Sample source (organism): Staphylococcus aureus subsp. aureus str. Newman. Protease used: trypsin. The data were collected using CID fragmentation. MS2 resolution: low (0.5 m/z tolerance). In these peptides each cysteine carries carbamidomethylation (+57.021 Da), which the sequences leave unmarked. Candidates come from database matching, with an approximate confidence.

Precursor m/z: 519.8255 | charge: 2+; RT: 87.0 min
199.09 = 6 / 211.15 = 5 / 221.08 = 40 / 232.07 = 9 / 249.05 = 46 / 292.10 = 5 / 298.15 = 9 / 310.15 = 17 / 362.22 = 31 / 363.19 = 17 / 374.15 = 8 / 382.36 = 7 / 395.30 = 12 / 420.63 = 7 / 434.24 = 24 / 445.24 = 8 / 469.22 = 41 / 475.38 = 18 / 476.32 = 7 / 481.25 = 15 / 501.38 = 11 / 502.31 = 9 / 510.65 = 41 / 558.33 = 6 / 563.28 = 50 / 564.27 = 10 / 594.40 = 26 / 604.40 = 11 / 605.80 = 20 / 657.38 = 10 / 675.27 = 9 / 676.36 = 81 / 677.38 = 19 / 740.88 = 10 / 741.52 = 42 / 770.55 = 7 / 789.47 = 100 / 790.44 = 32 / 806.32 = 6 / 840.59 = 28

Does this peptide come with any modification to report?
Yes, record a heavy SILAC label on K9.

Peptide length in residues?
It has 9 residues.

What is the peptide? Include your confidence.
- TPVFLVLNK(+8.01), probability 99%

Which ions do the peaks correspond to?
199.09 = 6 b2 / 211.15 = 5 n/a / 221.08 = 40 n/a / 232.07 = 9 n/a / 249.05 = 46 n/a / 292.10 = 5 n/a / 298.15 = 9 b3 / 310.15 = 17 n/a / 362.22 = 31 n/a / 363.19 = 17 n/a / 374.15 = 8 n/a / 382.36 = 7 y3 / 395.30 = 12 n/a / 420.63 = 7 y7++ / 434.24 = 24 n/a / 445.24 = 8 b4 / 469.22 = 41 y8++ / 475.38 = 18 n/a / 476.32 = 7 n/a / 481.25 = 15 y4 / 501.38 = 11 n/a / 502.31 = 9 n/a / 510.65 = 41 precursor-H2O++ / 558.33 = 6 b5 / 563.28 = 50 n/a / 564.27 = 10 n/a / 594.40 = 26 y5 / 604.40 = 11 n/a / 605.80 = 20 n/a / 657.38 = 10 b6 / 675.27 = 9 n/a / 676.36 = 81 n/a / 677.38 = 19 n/a / 740.88 = 10 n/a / 741.52 = 42 y6 / 770.55 = 7 b7 / 789.47 = 100 n/a / 790.44 = 32 n/a / 806.32 = 6 n/a / 840.59 = 28 y7

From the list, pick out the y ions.
y3, y4, y5, y6, y7 and y8.

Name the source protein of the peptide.
GTPase Era (era, A6QHB0), residues 115 to 123.